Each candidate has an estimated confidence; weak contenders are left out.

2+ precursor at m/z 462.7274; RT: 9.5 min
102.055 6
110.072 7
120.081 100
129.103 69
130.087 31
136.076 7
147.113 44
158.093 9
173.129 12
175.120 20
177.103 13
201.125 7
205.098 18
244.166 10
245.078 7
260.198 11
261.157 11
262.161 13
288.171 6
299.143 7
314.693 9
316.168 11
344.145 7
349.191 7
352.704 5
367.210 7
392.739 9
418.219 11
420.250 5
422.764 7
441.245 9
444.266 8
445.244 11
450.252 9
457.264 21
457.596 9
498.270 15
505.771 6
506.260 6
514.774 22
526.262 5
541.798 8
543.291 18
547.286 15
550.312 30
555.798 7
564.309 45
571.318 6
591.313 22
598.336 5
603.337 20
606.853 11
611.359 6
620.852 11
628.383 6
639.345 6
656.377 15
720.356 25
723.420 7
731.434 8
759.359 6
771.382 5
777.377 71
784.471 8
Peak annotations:
| m/z | ion |
|---|---|
| 147.113 | y1 +K |
| 420.250 | y4 +SSV |
| 591.313 | y6 +GN |
| 720.356 | y7 +E |
| 777.377 | y8 +G |
| 205.098 | b2 +FG |
| 129.103 | y1-H2O |
| 130.087 | y1-NH3 |
| 177.103 | a2 |
| 102.055 | imm E |
| 120.081 | imm F |
Top hit: FGEGNSSVK
Probability: 99%
Close rivals: none found
Precursor error: +5.8 ppm | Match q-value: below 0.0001 | Protein's organism: Methanococcus maripaludis | Neutral mass: 923.440 Da | Order not shown by the fragments: G4-N5, S6-V8
Apparently also in the isolation window: KREELKDEVIK/3 at m/z 462.94, with y2 260.198, b4 543.291, y5 603.337, b5 656.377, y6 731.434, b6 784.471

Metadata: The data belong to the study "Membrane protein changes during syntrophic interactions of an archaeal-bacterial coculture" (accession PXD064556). Organisms in this study: Nitratidesulfovibrio vulgaris str. Hildenborough and Methanococcus maripaludis S2. Peptides were generated by digestion with trypsin. Acquired on Orbitrap Exploris 480 with HCD.